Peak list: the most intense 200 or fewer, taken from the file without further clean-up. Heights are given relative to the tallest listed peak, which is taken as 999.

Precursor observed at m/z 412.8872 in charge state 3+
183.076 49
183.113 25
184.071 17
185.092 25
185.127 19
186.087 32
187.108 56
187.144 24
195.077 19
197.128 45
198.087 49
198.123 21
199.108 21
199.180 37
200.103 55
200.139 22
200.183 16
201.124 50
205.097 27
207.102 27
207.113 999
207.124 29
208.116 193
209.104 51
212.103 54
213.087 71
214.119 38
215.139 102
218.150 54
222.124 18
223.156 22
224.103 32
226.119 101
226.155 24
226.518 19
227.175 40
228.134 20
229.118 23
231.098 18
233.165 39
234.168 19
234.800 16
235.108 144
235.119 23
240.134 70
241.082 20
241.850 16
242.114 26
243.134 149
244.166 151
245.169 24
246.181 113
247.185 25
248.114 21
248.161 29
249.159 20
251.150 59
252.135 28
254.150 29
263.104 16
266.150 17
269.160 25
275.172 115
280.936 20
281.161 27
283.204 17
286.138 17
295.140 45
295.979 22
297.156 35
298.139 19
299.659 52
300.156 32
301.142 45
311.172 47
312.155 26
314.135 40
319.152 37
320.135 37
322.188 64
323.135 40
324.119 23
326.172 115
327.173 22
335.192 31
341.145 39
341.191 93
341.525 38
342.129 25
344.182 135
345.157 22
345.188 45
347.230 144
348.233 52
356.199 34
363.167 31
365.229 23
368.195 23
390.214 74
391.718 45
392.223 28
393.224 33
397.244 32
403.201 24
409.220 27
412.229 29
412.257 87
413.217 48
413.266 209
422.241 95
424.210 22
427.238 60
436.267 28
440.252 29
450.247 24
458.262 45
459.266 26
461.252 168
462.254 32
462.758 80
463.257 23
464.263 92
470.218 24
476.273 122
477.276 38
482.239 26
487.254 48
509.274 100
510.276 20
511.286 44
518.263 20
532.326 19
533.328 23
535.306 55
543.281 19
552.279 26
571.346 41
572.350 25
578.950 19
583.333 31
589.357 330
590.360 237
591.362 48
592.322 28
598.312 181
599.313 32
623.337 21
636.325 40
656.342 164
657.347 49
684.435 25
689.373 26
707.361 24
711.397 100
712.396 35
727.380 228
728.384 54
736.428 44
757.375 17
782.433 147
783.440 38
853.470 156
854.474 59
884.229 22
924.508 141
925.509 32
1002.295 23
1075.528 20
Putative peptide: ASGPAAALHAGWK - 0.99
Theoretical neutral mass: 1235.6411 Da; Precursor error: -1.1 ppm; Share of listed intensity explained: 19%; Backbone bonds with an ion: 8 of 12; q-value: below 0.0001; Residues whose order the peaks leave open: A1-G3, G11-K13
Peak labels:
390.214  y3
461.252  y4
598.312  y5
299.659  y5++
711.397  y6
356.199  y6++
782.433  y7
391.718  y7++
853.470  y8
427.238  y8++
924.508  y9
462.758  y9++
511.286  y10++
341.191  y10+++
198.087  b3-H2O
295.140  b4-H2O
341.525  y10+++ iso1
392.223  y7++ iso1
462.254  y4 iso1
463.257  y9++ iso1
599.313  y5 iso1
712.396  y6 iso1
783.440  y7 iso1
854.474  y8 iso1
925.509  y9 iso1
Likely co-fragmented peptide: SFLETVK, 2+, precursor 412.23. Ions: b2 235.108, y2 246.181, y3 347.230, y4 476.273, y5 589.357, y6 736.428

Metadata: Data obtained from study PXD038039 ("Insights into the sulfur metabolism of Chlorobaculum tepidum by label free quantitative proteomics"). Origin (species): Chlorobaculum tepidum TLS. Sample conditions: material: whole cell lysate; time: 20 hours post incubation. The protease used was trypsin. Fragmentation used: HCD.